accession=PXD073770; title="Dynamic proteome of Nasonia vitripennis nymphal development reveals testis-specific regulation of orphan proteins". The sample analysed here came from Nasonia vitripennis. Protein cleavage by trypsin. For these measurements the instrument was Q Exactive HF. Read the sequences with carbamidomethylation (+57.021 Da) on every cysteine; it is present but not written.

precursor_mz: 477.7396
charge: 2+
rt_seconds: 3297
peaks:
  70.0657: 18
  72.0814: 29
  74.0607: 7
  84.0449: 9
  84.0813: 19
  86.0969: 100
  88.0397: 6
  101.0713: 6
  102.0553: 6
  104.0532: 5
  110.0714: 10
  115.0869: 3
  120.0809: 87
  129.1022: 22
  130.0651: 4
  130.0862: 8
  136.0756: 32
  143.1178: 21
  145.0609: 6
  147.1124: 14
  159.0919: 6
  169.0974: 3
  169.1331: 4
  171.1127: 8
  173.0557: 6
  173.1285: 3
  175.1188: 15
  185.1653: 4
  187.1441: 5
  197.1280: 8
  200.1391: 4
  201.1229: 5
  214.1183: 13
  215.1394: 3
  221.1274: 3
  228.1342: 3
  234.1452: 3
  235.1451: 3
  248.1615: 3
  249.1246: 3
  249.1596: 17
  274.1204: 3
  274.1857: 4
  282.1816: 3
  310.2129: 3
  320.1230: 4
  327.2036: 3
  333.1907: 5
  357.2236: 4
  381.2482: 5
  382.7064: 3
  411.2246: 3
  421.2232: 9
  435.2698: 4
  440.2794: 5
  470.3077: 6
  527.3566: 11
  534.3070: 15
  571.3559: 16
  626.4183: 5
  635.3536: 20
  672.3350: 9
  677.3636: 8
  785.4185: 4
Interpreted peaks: y1 +R 175.1188; y2 +V 274.1857; y3 +M[+15.9949] 421.2232; y4 +I 534.3070; y5 +T 635.3536; b2 +DG 173.0557; b3 +F 320.1230; y3-CH4SO 357.2236; y4-CH4SO 470.3077; y5-CH4SO 571.3559; y6-H2O^2 382.7064; y7-H2O^2 411.2246; a1 88.0397; a2 145.0609; int(TI-CO) 187.1441; int(TI-H2O) 197.1280; int(TI) 215.1394; int(FT-CO) 221.1274; int(FT) 249.1246; V immonium 72.0814; T immonium 74.0607; L/I immonium 86.0969; M immonium 104.0532; F immonium 120.0809
Possible identities:
* DGFTIM[+15.9949]VR, 99%
Molecular formula: C41H67N11O13S | Mass error: +0.6 ppm | Explained intensity: 53% | Bond coverage: 6 of 7 | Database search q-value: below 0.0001 | Protein: GH18 domain-containing protein (100115837, A0A7M7G1W5) | Residues: 198-205 | Neutral mass: 953.465 Da | Order not fixed by the main ion series: D1-G2